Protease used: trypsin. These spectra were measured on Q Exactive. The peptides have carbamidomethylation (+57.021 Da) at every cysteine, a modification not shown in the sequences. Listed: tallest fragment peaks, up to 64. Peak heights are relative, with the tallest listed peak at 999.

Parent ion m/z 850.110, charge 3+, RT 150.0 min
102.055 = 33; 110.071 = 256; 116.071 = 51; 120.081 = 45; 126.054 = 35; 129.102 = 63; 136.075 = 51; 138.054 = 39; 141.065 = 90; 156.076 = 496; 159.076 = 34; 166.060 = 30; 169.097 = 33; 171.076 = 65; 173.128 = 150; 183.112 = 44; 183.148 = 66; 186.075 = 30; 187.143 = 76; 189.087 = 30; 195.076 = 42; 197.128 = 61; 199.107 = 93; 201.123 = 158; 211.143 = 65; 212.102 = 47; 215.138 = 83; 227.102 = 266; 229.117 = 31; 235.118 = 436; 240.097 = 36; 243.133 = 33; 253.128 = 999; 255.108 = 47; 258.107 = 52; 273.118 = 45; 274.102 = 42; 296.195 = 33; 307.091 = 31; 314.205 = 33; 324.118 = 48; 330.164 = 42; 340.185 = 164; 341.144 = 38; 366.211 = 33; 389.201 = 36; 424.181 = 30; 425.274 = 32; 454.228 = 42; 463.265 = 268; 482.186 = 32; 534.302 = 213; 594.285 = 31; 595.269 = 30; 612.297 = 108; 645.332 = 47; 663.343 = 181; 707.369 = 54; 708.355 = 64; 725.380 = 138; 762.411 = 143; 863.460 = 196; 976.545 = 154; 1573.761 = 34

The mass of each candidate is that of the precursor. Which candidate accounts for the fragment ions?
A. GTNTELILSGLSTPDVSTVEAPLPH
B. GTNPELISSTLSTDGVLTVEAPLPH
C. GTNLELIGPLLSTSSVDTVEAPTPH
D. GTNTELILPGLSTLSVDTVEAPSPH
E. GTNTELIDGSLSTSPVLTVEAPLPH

B, that is, GTNPELISSTLSTDGVLTVEAPLPH.

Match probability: 0.99
Peak labels: 253.13 (y2); 156.08 (y1); 235.12 (y2-H2O); 463.27 (y4); 227.10 (internal-PE); 110.07 (immonium H); 534.30 (y5); 863.46 (y8); 663.34 (y6); 340.19 (internal-PEL); 201.12 (internal-IS); 976.55 (y9); 173.13 (internal-IS-CO); 762.41 (y7); 725.38 (b7); 612.30 (b6); 199.11 (internal-PE-CO); 141.07 (b2-H2O); 215.14 (internal-TL); 187.14 (internal-TL-CO); 183.15 (internal-PL-CO); 171.08 (internal-ST-H2O); 211.14 (internal-PL); 708.36 (b7-NH3); 197.13 (internal-TL-H2O); 707.37 (b7-H2O); 255.11 (b3-H2O); 645.33 (y6-H2O); 212.10 (internal-NP); 273.12 (b3); 183.11 (internal-IS-H2O); 274.10 (internal-TDG); 330.16 (internal-TVE); 454.23 (internal-NPEL); 341.14 (internal-NPE); 389.20 (internal-ISST); 159.08 (b2); 366.21 (y3); 102.06 (immonium E); 169.10 (internal-AP); 314.21 (internal-LIS); 296.20 (internal-LIS-H2O); 243.13 (internal-EL); 482.19 (b5-NH3); 229.12 (internal-VE); 594.29 (b6-H2O); 189.09 (internal-ST); 595.27 (b6-NH3)